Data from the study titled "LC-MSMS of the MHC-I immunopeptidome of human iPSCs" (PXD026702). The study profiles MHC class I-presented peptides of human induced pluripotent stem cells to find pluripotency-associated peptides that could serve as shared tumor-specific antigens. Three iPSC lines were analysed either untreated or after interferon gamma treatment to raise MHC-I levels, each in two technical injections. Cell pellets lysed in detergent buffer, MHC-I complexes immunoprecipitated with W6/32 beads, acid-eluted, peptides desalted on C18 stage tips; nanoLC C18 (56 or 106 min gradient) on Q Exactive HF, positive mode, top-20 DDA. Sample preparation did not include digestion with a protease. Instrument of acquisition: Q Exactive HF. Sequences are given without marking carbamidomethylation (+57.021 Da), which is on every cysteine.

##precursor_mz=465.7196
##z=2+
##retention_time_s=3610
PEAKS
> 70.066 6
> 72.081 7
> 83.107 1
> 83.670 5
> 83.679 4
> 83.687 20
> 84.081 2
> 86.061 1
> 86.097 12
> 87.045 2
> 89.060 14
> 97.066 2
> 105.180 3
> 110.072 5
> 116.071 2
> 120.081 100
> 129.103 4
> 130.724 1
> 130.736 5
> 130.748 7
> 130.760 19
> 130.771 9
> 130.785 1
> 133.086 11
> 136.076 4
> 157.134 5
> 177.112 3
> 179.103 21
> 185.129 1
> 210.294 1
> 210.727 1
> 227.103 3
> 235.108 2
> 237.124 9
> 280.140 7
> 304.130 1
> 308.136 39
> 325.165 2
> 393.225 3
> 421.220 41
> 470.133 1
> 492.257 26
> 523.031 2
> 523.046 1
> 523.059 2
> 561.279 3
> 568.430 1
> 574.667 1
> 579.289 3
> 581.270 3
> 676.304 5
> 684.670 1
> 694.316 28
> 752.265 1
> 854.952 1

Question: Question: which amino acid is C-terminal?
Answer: That is alanine (A).

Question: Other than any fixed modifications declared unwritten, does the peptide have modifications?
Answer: Yes. Modification entry: acetylation on the N-terminus.

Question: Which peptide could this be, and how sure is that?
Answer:
1) (+42.01)-AGHLASDFA (0.99)

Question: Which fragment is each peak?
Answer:
ion	m/z
y2	237.124
b3	308.136
b4	421.220
b5	492.257
b6	579.289
b7	694.316
b6-H2O	561.279
b7-H2O	676.304
a1	86.061
a3	280.140
a4	393.225
internal LA-CO	157.134
internal LA	185.129
imm(L/I)	86.097
imm(H)	110.072
imm(F)	120.081

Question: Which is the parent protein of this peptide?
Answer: POU domain, class 5, transcription factor 1 (POU5F1, Q01860), residues 2 to 10 (other genes whose proteins hold it: 1).

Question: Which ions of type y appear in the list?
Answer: y2.

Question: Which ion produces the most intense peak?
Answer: That peak, m/z 120.081, is imm(F): the immonium ion of phenylalanine.

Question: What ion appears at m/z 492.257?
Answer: That's b5 at m/z 492.257, in other words the first 5 residues (AGHLA), charge 1+.